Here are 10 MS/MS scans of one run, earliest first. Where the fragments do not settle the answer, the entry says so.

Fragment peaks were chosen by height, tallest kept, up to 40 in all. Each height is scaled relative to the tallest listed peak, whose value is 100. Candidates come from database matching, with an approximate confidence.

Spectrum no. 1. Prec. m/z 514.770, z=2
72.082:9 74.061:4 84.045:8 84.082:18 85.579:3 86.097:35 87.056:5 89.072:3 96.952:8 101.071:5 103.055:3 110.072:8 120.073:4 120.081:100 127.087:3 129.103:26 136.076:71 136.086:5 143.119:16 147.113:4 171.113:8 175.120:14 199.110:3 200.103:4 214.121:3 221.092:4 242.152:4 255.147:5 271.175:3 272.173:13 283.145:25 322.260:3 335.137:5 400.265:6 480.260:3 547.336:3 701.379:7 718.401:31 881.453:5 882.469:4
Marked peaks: y1 = 175.120 | y2 = 272.173 | y3 = 400.265 | y4 = 547.336 | y6 = 718.401 | y2-NH3 = 255.147 | y6-NH3 = 701.379 | a2 = 283.145 | internal YG = 221.092 | internal YGN = 335.137 | K-NH3 immonium = 84.082 | N immonium = 87.056 | F immonium = 120.081 | Y immonium = 136.076
Candidate: FYGNFKPR - confident
Formula: C50H69N13O11
Intensity explained: 63%

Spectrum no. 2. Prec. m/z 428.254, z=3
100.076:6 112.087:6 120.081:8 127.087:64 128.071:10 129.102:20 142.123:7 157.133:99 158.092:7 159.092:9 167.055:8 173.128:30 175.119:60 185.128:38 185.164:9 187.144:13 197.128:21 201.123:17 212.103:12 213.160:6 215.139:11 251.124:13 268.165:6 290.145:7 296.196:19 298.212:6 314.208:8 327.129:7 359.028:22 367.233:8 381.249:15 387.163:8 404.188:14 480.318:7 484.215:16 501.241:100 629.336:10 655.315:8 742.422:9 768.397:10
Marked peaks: no ion series assigned
Candidate: unassigned

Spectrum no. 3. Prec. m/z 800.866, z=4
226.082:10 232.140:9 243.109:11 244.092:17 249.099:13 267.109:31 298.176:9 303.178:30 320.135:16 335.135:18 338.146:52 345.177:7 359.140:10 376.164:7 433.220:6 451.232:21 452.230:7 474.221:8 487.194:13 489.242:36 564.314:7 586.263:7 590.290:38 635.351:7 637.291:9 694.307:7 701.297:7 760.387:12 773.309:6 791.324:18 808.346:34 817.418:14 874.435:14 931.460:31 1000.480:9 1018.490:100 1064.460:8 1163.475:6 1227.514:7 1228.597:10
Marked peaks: y2 = 232.140 | y3 = 303.178 | y5 = 489.242 | y6 = 590.290 | y9 = 817.418 | y10 = 874.435 | y11 = 931.460 | y12 = 1018.490 | b3 = 345.177 | b4 = 474.221 | b6 = 694.307 | b7 = 808.346 | y12-H2O = 1000.480 | b7-NH3 = 791.324 | internal NQ = 243.109 | internal DQ = 244.092 | internal PIS = 298.176 | internal YGN = 335.135 | internal NPM(+15.99) = 359.140 | internal PM(+15.99)NQ = 487.194 | internal PM(+15.99)NQV = 586.263 | internal PM(+15.99)NQVD = 701.297
Candidate: KTDEYGNPM(+15.99)NQVDQYGNPISGGGGLTGEAGR as its M+2 isotope - leaning; else KTDEYGNPM(+15.99)NQVDQYGN(+0.98)PISGGGGLTGEAGR as its M+1 isotope - doubtful
The extra dalton could be deamidation or an isotope peak.

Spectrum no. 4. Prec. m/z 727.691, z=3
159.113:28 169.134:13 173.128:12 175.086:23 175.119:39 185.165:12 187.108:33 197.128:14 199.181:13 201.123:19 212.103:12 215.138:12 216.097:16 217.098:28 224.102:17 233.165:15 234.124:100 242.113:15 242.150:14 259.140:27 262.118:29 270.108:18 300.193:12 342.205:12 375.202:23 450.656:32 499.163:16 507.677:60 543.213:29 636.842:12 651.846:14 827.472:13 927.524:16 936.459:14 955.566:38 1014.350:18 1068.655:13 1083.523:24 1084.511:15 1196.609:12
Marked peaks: y8 = 955.566 | y9 = 1068.655 | b2 = 262.118 | b3 = 375.202 | b9 = 1014.350 | a2 = 234.124 | internal LAG = 242.150 | internal VIS = 300.193
Candidate: NFLAGDEDNVISQIQRPVK and a calcium ion in place of two protons (+37.947 Da), position not fixed by the fragments - tentative

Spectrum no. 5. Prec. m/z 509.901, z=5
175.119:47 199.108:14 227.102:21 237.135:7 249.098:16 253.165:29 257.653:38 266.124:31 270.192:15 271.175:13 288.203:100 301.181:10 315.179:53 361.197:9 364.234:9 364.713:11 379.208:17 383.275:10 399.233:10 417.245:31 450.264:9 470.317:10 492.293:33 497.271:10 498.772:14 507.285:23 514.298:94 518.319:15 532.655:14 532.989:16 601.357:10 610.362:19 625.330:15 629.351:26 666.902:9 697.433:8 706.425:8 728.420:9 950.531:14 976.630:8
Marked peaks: y1 = 175.119 | y2 = 288.203 | y3 = 417.245 | y4 = 514.298 | y4 2+ = 257.653 | y8 = 950.531 | y10 2+ = 610.362 | y11 2+ = 666.902 | b2 = 266.124 | b3 = 379.208 | b4 = 492.293 | b5 = 629.351 | b5 2+ = 315.179 | b6 = 728.420 | b6 2+ = 364.713 | b7 2+ = 450.264 | b9 2+ = 507.285 | b14 3+ = 532.655 | y2-H2O = 270.192 | y2-NH3 = 271.175 | y3-H2O = 399.233 | y4-NH3 = 497.271 | y5-H2O = 625.330 | y10-H2O 2+ = 601.357 | b2-NH3 = 249.098 | b3-H2O = 361.197 | b9-NH3 2+ = 498.772 | internal EP-CO = 199.108 | internal EP = 227.102 | internal HV = 237.135 | internal IIH = 364.234 | internal LIR = 383.275 | b14 3+ iso1 = 532.989
Candidate: HQIIHVK(+43.01)GGLSLIRPPLEPEIR - fairly confident
Formula: C115H193N35O30
Intensity explained: 90%

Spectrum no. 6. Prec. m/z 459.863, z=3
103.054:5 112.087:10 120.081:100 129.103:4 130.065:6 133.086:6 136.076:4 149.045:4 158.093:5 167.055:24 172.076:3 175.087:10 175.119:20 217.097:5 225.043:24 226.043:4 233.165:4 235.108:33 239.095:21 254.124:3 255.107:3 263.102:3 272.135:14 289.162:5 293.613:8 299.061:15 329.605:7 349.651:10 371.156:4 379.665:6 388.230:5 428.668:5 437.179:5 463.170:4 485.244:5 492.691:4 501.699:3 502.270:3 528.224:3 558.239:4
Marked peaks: y1 = 175.119 | y2 = 289.162 | y3 = 388.230 | y4 = 502.270 | y7 2+ = 437.179 | y8 2+ = 501.699 | y9 2+ = 558.239 | b2 = 263.102 | y1-NH3 = 158.093 | y2-NH3 = 272.135 | y4-NH3 = 485.244 | y7-NH3 2+ = 428.668 | y8-H2O 2+ = 492.691 | a2 = 235.108 | R-NH3 immonium = 112.087 | F immonium = 120.081
Candidate: DFLEDAFNVNR, carrying a calcium ion in place of two protons (+37.947 Da) at an undetermined site - fairly confident

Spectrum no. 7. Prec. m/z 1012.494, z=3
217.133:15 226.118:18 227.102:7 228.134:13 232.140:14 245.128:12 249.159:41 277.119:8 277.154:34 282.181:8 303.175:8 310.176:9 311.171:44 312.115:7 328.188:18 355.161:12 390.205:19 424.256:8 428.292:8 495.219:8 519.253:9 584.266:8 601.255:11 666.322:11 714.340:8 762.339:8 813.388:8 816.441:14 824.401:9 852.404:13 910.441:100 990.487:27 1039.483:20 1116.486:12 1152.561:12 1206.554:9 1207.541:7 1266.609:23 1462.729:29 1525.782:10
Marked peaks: no ion series assigned
Candidate: not identified

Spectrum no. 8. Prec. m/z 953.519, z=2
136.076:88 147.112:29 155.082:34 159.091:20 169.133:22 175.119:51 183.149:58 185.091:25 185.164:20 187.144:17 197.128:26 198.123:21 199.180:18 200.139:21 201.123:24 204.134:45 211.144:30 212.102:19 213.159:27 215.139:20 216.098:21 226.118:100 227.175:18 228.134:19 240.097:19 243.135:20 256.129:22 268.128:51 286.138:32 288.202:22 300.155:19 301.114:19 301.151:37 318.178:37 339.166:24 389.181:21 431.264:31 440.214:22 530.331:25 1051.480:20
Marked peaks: y1 = 147.112 | y2 = 204.134 | y3 = 318.178 | y4 = 431.264 | y5 = 530.331 | b2 = 211.144 | b9 = 1051.480 | y3-NH3 = 301.151 | a2 = 183.149 | internal PQY = 389.181 | Y immonium = 136.076
Candidate: LPQYTDADFILVVLNGK - leaning

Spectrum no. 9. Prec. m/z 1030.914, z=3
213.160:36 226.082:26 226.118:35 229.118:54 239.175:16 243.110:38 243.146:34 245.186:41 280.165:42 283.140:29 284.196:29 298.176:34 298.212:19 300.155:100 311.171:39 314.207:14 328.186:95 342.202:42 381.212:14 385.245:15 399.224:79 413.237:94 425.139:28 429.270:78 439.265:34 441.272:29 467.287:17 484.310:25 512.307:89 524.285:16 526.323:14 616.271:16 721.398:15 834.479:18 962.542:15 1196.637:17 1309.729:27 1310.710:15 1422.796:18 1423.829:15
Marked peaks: y2 = 245.186 | y4 = 429.270 | b2 = 213.160 | b3 = 328.186 | b4 = 441.272 | b5 = 512.307 | y3-H2O = 314.207 | a5 = 484.310 | internal PSL-H2O = 280.165 | internal PGQ = 283.140 | internal PSL = 298.176 | internal LAI = 298.212 | internal DLA = 300.155 | internal PVN = 311.171 | internal LDL = 342.202 | internal LDLA = 413.237 | internal PVNK = 439.265 | internal PGQLQ = 524.285
Candidate: VLDLAIPVNKPGQLQSFLLSGTQNQPSLL - tentative

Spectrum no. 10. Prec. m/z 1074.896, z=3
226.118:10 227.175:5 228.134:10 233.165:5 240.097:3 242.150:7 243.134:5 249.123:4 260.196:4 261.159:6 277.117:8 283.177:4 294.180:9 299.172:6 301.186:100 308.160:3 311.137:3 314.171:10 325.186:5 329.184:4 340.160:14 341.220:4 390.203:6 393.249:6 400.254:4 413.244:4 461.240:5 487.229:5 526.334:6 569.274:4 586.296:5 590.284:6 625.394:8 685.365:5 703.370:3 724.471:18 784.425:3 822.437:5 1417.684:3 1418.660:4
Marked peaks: y3 = 301.186 | y4 = 400.254 | y8 = 822.437 | b3 = 314.171 | b4 = 461.240 | b5 = 590.284 | b6 = 703.370 | y3-H2O = 283.177 | b6-H2O = 685.365 | internal LL = 227.175 | internal LN = 228.134 | internal IF-CO = 233.165 | internal QL = 242.150 | internal EI = 243.134 | internal FE-CO = 249.123 | internal IF = 261.159 | internal FE = 277.117 | internal TVQ = 329.184 | internal VQL = 341.220 | internal EIF = 390.203
Candidate: AEIFELNNGTVQLLVTNLGC(+57.02)TITSFSVPGK - tentative

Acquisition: enzyme=trypsin. Fragmentation was carried out by HCD.